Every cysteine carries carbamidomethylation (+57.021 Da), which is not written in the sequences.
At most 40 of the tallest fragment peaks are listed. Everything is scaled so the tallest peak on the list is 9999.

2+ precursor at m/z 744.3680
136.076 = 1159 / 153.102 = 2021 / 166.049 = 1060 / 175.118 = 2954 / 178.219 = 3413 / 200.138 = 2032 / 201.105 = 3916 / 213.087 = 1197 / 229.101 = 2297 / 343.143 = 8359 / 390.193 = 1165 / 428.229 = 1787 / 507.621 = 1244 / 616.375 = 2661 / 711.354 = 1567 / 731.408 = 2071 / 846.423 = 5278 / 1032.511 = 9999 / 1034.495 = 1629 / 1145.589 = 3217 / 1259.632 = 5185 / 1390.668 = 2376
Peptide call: PMNIWDDIITNR
Match probability: 99%
Chemical formula: C65H102N18O20S
Calculated mass: 1486.7238 Da
Bonds covered: 8 of 11
Protein: DNA-dependent protein kinase catalytic subunit (PRKDC, P78527)
Protein's organism: Homo sapiens
Observed mass: 1486.721 Da
Specificity: one end was not made by the enzyme
Residues whose order the peaks leave open: I8-N11
Assigned peaks:
136.076 = 1159 <unknown> / 153.102 = 2021 <unknown> / 166.049 = 1060 <unknown> / 175.118 = 2954 <y1> / 178.219 = 3413 <unknown> / 200.138 = 2032 <unknown> / 201.105 = 3916 <a2> / 213.087 = 1197 <unknown> / 229.101 = 2297 <b2> / 343.143 = 8359 <b3> / 390.193 = 1165 <unknown> / 428.229 = 1787 <unknown> / 507.621 = 1244 <unknown> / 616.375 = 2661 <y5> / 711.354 = 1567 <unknown> / 731.408 = 2071 <y6> / 846.423 = 5278 <y7> / 1032.511 = 9999 <y8> / 1034.495 = 1629 <unknown> / 1145.589 = 3217 <y9> / 1259.632 = 5185 <y10> / 1390.668 = 2376 <y11>

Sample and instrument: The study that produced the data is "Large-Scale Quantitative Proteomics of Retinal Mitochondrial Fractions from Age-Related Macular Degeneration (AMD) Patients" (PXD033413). Species of origin: Homo sapiens. Peptides were produced with trypsin as the protease. These spectra were measured on Orbitrap Fusion Lumos.